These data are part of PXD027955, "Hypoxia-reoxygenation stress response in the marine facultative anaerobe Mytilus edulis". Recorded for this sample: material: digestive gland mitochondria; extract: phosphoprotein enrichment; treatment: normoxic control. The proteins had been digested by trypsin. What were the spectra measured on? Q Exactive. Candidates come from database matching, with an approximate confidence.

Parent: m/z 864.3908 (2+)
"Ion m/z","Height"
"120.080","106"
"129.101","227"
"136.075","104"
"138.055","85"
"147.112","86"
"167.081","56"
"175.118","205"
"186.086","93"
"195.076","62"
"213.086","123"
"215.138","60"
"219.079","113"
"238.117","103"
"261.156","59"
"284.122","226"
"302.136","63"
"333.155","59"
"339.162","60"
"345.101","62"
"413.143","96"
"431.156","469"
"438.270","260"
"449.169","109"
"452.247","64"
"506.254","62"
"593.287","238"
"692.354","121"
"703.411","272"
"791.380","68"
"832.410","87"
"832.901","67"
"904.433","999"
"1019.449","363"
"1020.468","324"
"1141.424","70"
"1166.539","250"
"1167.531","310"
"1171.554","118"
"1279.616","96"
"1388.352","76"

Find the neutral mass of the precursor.
1726.767 Da, the result of (m/z minus 1.00728) times 2.

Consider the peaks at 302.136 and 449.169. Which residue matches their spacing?
Between the peaks lies a gap of 147.033, matching methionine (M) with oxidation, for which the residue mass is 147.035.

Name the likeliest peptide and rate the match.
ETAM[Oxidation]LFDPDVSSASNK
Confidence: secure, 99%

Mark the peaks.
147.112 y(1)
261.156 y(2)
506.254 y(5)
593.287 y(6)
692.354 y(7)
904.433 y(9)
1019.449 y(10)
1166.539 y(11)
1279.616 y(12)
302.136 b(3)
449.169 b(4)
129.101 y(1)-H2O
213.086 b(2)-H2O
284.122 b(3)-H2O
431.156 b(4)-H2O
219.079 int. AM[Oxidation]
120.080 imm F